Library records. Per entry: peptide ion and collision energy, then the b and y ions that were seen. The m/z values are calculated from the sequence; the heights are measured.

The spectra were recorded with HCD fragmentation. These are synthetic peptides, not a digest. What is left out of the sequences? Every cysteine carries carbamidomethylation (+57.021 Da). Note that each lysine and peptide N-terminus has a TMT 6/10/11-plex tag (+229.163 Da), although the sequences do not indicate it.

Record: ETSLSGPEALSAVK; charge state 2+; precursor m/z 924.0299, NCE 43
(359.213,79.98) = b1
(376.276,100.00) = y1
(460.260,49.00) = b2
(475.344,37.99) = y2
(546.381,27.00) = y3
(547.292,85.99) = b3
(633.413,37.99) = y4
(660.377,45.00) = b4
(746.497,13.00) = y5
(747.409,36.01) = b5
(804.430,31.01) = b6
(817.534,10.00) = y6
(901.483,2.00) = b7
(946.577,2.00) = y7
(1030.525,23.00) = b8
(1043.630,7.00) = y8
(1100.651,6.00) = y9
(1101.562,16.00) = b9
(1187.683,7.00) = y10
(1214.647,7.00) = b10
(1301.679,5.00) = b11
(1372.716,2.00) = b12
(1471.784,1.00) = b13
(1488.847,1.00) = y13

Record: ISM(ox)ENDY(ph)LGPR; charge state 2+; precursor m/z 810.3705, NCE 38
(175.119,29.00) = y1
(272.172,37.01) = y2
(329.193,32.01) = y3
(343.254,96.00) = b1
(430.286,41.99) = b2
(442.277,20.00) = y4
(685.307,100.00) = y5
(800.334,10.00) = y6
(914.377,30.00) = y7
(935.434,20.00) = b6
(1043.419,9.00) = y8
(1277.487,10.00) = y10

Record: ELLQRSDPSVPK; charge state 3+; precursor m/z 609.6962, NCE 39
(237.168,3.00) = y2^2+
(359.213,7.00) = b1
(376.276,6.00) = y1
(435.274,5.00) = b5^2+
(472.297,8.00) = b2
(473.328,58.01) = y2
(478.790,2.00) = b6^2+
(536.303,100.00) = b7^2+
(572.397,4.00) = y3
(585.381,9.00) = b3
(628.346,3.00) = b9^2+
(659.429,2.00) = y4
(677.880,1.00) = b10^2+
(678.396,2.00) = y10^2+
(713.440,4.00) = b4
(734.938,1.00) = y11^2+
(756.482,23.00) = y5
(1071.600,3.00) = b7

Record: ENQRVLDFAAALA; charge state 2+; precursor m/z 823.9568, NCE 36
(203.139,14.00) = y2
(274.176,1.00) = y3
(359.213,6.00) = b1
(473.256,3.00) = b2
(485.288,4.00) = b6^2+
(542.801,89.99) = b7^2+
(601.314,2.00) = b3
(616.335,20.00) = b8^2+
(651.854,62.99) = b9^2+
(687.372,100.00) = b10^2+
(722.891,77.98) = b11^2+
(757.415,4.00) = b4
(779.433,15.00) = b12^2+
(856.484,1.00) = b5
(1084.595,10.00) = b7
(1231.663,2.00) = b8
(1288.701,2.00) = y12
(1302.700,3.00) = b9
(1373.737,4.00) = b10
(1444.775,3.00) = b11

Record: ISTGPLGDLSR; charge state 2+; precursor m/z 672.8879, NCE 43
(175.119,54.98) = y1
(262.151,11.00) = y2
(343.254,38.99) = b1
(375.235,100.00) = y3
(430.286,23.00) = b2
(490.262,4.00) = y4
(531.334,13.00) = b3
(547.283,6.00) = y5
(588.355,47.00) = b4
(660.367,2.00) = y6
(685.408,3.00) = b5
(757.420,7.00) = y7
(798.492,4.00) = b6
(814.442,10.00) = y8
(855.514,3.00) = b7
(915.489,6.00) = y9
(970.541,24.00) = b8
(1002.521,20.00) = y10

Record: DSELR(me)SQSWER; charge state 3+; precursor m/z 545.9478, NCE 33
(175.119,42.99) = y1
(304.162,3.00) = y2
(345.197,10.00) = b1
(422.740,7.00) = b5^2+
(432.229,4.00) = b2
(466.256,4.00) = b6^2+
(481.744,1.00) = y7^2+
(490.241,3.00) = y3
(530.285,8.00) = b7^2+
(538.286,100.00) = y8^2+
(561.272,52.98) = b3
(573.801,15.00) = b8^2+
(577.273,8.00) = y4
(602.807,3.00) = y9^2+
(646.323,16.00) = y10^2+
(666.841,18.01) = b9^2+
(674.356,8.00) = b4
(705.331,5.00) = y5
(731.362,39.99) = b10^2+
(792.363,13.00) = y6

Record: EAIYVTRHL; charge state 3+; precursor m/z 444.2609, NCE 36
(132.102,4.00) = y1
(269.161,15.00) = y2
(359.213,50.00) = b1
(425.262,5.00) = y3
(430.250,100.00) = b2
(526.310,42.99) = y4
(531.811,6.00) = b7^2+
(543.334,74.02) = b3
(625.378,38.99) = y5
(706.397,18.01) = b4
(788.441,21.00) = y6
(805.466,3.00) = b5

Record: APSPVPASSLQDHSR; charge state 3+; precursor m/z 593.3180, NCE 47
(175.119,15.00) = y1
(262.151,8.00) = y2
(301.207,49.00) = b1
(398.260,7.00) = b2
(399.210,39.99) = y3
(485.292,100.00) = b3
(514.237,4.00) = y4
(582.345,2.00) = b4
(642.295,6.00) = y5
(681.413,13.00) = b5
(755.379,3.00) = y6
(842.411,3.00) = y7
(929.444,8.00) = y8
(1000.481,4.00) = y9
(1097.533,7.00) = y10

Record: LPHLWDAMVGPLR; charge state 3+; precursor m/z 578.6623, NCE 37
(175.119,13.00) = y1
(271.176,1.00) = y5^2+
(289.187,100.00) = b3^2+
(343.254,60.99) = b1
(345.729,22.00) = b4^2+
(385.256,5.00) = y3
(438.768,6.00) = b5^2+
(440.307,39.99) = b2
(442.277,30.00) = y4
(496.282,52.98) = b6^2+
(531.800,36.01) = b7^2+
(541.346,31.01) = y5
(577.366,87.99) = b3
(597.321,4.00) = b8^2+
(672.386,25.00) = y6
(675.366,1.00) = b10^2+
(690.450,15.00) = b4
(696.366,1.00) = y12^2+
(743.423,56.98) = y7
(858.450,66.02) = y8
(991.556,2.00) = b6
(1044.530,52.98) = y9
(1157.614,9.00) = y10

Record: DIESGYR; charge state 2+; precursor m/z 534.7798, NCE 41
(175.119,74.02) = y1
(338.182,4.00) = y2
(345.197,72.02) = b1
(395.204,8.00) = y3
(458.281,36.01) = b2
(482.236,56.98) = y4
(587.324,56.01) = b3
(611.278,12.00) = y5
(674.356,33.01) = b4
(724.362,100.00) = y6
(731.377,83.01) = b5

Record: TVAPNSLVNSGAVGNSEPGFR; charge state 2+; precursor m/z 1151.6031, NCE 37
(175.119,14.00) = y1
(322.187,2.00) = y2
(331.218,79.98) = b1
(379.209,1.00) = y3
(430.286,100.00) = b2
(476.262,89.01) = y4
(501.323,99.02) = b3
(598.376,1.00) = b4
(605.304,4.00) = y5
(692.336,6.00) = y6
(712.419,11.00) = b5
(799.451,14.00) = b6
(806.379,4.00) = y7
(863.401,10.00) = y8
(912.535,14.00) = b7
(962.469,5.00) = y9
(1011.604,9.00) = b8
(1033.506,3.00) = y10
(1090.528,6.00) = y11
(1125.646,4.00) = b9
(1177.560,12.00) = y12
(1269.700,2.00) = b11
(1291.603,11.00) = y13
(1340.737,3.00) = b12
(1390.671,7.00) = y14
(1503.755,1.00) = y15
(1590.787,2.00) = y16
(1801.883,4.00) = y18
(1872.920,1.00) = y19

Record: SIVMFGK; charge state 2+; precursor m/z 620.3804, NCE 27
(317.202,54.00) = b1
(376.276,15.00) = y1
(430.286,97.02) = b2
(433.297,62.01) = y2
(529.355,93.99) = b3
(580.366,77.00) = y3
(660.395,70.02) = b4
(711.406,100.00) = y4
(807.464,32.01) = b5
(810.474,75.98) = y5
(864.485,10.00) = b6
(923.559,31.01) = y6